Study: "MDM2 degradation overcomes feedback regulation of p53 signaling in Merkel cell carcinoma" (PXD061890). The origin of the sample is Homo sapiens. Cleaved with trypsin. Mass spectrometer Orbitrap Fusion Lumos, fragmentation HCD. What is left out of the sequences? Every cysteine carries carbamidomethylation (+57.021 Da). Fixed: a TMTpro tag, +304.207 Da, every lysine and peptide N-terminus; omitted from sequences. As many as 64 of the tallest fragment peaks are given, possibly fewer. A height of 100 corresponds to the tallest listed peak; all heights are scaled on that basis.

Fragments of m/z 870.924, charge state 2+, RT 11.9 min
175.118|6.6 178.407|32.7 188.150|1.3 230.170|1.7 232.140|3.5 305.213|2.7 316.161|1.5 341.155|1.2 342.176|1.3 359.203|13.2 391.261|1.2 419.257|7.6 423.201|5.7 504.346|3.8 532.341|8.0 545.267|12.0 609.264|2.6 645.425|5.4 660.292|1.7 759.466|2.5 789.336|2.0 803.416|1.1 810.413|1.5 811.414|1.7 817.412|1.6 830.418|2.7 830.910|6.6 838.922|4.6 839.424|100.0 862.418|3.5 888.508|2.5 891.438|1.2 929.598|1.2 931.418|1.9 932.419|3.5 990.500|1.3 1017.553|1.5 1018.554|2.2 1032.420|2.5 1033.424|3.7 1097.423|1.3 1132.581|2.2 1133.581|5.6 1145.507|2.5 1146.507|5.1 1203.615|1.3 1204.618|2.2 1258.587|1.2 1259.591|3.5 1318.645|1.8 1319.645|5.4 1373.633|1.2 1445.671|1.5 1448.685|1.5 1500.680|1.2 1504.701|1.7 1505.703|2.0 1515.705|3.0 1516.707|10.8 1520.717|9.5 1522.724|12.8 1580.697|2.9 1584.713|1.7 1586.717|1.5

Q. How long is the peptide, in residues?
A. The peptide has 12 residues.

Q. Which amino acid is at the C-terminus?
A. Arginine, R.

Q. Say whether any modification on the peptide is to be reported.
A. Yes, the peptide has oxidation on M11.

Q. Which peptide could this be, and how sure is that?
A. NIINEEDADTM(+15.99)R (confidence 0.99)

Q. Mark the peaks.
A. 359.203 = y3-CH4SO | 545.267 = y5-CH4SO | 532.341 = b2 | 419.257 = b1 | 175.118 = y1 | 423.201 = y3 | 645.425 = b3 | 838.922 = prec-CH4SO++ | 504.346 = a2 | 305.213 = intact tag | 609.264 = y5 | 1145.507 = y10-CH4SO | 1032.420 = y9-CH4SO | 759.466 = b4 | 888.508 = b5 | 1132.581 = b7 | 789.336 = y7-CH4SO | 1318.645 = b9 | 660.292 = y6-CH4SO | 1017.553 = b6 | 1203.615 = b8 | 391.261 = a1 | 1258.587 = y11-CH4SO